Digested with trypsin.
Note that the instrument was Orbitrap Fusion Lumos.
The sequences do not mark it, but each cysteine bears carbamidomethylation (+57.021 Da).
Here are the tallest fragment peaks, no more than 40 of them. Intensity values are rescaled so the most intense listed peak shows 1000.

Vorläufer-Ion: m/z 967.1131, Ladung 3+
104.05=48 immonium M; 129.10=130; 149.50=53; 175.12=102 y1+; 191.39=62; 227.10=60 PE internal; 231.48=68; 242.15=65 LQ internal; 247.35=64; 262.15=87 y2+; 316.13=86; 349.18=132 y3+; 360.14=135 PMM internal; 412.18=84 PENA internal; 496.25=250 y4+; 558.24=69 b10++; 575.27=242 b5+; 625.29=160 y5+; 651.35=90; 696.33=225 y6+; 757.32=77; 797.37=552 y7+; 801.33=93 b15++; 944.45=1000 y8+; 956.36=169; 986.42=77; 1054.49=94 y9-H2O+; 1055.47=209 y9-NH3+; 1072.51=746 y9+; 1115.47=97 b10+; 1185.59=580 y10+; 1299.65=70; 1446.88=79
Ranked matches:
* KSPMMPENAENEGDALLQFTAEFSSR (99%)
PTMs: none
Chemical formula: C123H191N33O44S2
Calculated mass: 2898.3164 Da
Precursor error: +0.4 ppm
Explained intensity: 83%
Bonds covered: 13 of 25
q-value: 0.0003